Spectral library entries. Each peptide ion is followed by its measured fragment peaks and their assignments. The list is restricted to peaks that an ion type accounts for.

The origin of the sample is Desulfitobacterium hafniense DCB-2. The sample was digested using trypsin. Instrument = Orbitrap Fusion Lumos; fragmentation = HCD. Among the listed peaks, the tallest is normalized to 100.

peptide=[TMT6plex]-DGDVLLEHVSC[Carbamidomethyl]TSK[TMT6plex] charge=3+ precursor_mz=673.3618
102.055	3	imm E
110.072	83	imm H
209.141	14	int HV-CO
230.171	29	intact tag
237.136	9	int HV
239.115	3	int EH-CO
243.135	2	int LE
248.071	2	int SC[Carbamidomethyl]
249.099	8	int EH-H2O
267.110	13	int EH
345.199	6	b1+
362.184	2	int LEH-H2O
366.179	3	int EHV
376.278	15	y1+
380.195	4	int LEH
402.221	2	b2+
463.310	21	y2+
517.248	73	b3+
524.279	3	y7++
545.793	2	b8-H2O++
554.798	14	b8++
564.358	20	y3+
588.322	7	a4+
604.333	2	b9++
616.317	68	b4+
647.849	2	b10++
701.406	13	a5+
724.390	20	y4+
729.402	100	b5+
793.411	5	y5-H2O+
811.422	85	y5+
814.491	9	a6+
842.486	54	b6+
892.480	2	y6-H2O+
910.491	29	y6+
943.534	12	a7+
971.529	86	b7+
1047.550	5	y7+
1108.588	2	b8+
1176.594	2	y8+
Assignment confidence: 0.99

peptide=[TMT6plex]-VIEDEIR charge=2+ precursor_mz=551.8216
102.055	9	imm E
112.087	4	imm R-NH3
158.093	20	y1-NH3+
175.120	66	y1+
215.140	7	int IE-CO
227.067	3	int ED-H2O
230.171	60	intact tag
243.135	7	int IE
245.078	9	int ED
271.178	15	y2-NH3+
288.204	92	y2+
301.245	26	a1+
329.240	38	b1+
356.110	3	int EDE-H2O
358.162	11	int IED
374.121	5	int EDE
399.237	5	y3-H2O+
414.330	4	a2+
417.247	47	y3+
442.325	21	b2+
487.205	6	int IEDE
515.248	3	y4-NH3+
532.275	16	y4+
543.374	4	a3+
571.368	20	b3+
661.318	8	y5+
686.395	100	b4+
774.402	27	y6+
787.444	25	a5+
815.438	69	b5+
Assignment confidence: 0.99